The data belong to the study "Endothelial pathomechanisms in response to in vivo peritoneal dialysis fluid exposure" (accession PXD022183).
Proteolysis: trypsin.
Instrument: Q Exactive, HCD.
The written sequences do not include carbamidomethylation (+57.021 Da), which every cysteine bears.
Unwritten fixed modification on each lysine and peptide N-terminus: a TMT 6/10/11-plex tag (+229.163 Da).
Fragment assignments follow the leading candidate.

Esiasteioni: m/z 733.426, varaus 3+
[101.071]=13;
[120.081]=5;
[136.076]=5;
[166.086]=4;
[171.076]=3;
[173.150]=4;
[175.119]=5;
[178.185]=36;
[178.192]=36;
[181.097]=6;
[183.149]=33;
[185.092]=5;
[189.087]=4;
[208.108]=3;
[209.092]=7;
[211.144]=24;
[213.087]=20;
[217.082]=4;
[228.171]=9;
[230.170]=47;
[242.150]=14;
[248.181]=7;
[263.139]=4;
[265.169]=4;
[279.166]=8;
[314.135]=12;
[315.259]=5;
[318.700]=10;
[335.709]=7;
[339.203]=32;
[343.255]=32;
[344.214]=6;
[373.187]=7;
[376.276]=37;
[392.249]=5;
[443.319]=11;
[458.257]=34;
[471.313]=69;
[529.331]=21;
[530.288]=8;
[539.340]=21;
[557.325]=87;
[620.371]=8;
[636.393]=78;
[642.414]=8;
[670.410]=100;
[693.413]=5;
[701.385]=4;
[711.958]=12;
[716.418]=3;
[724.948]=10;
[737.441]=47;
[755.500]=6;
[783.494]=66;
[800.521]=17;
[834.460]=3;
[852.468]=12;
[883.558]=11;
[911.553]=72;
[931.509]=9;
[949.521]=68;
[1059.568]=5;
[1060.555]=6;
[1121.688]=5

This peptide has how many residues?
15 residues in total.

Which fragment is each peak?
[(376.28, "y1 +K"), (539.34, "y2 +Y"), (636.39, "y3 +P"), (318.70, "y3(2+)"), (737.44, "y4 +T"), (852.47, "y5 +D"), (949.52, "y6 +P"), (344.21, "b1 +N"), (458.26, "b2 +N"), (557.33, "b3 +V"), (670.41, "b4 +I"), (783.49, "b5 +L"), (911.55, "b6 +Q"), (1121.69, "b8 +PL"), (834.46, "y5-H2O"), (931.51, "y6-H2O"), (1059.57, "y7-H2O"), (1060.56, "y7-NH3"), (530.29, "y7-H2O(2+)"), (529.33, "a3"), (642.41, "a4"), (755.50, "a5"), (883.56, "a6"), (183.15, "internal PL-CO"), (185.09, "internal PD-CO"), (189.09, "internal DT-CO"), (211.14, "internal PL"), (213.09, "internal PD"), (217.08, "internal DT"), (242.15, "internal LQ"), (314.14, "internal PDT"), (339.20, "internal LQP"), (101.07, "imm. Q"), (136.08, "imm. Y"), (230.17, "intact tag")]

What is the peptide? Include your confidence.
NNVILQPLQPDTPYK
Estimated confidence: near certain, 99%

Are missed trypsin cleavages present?
No.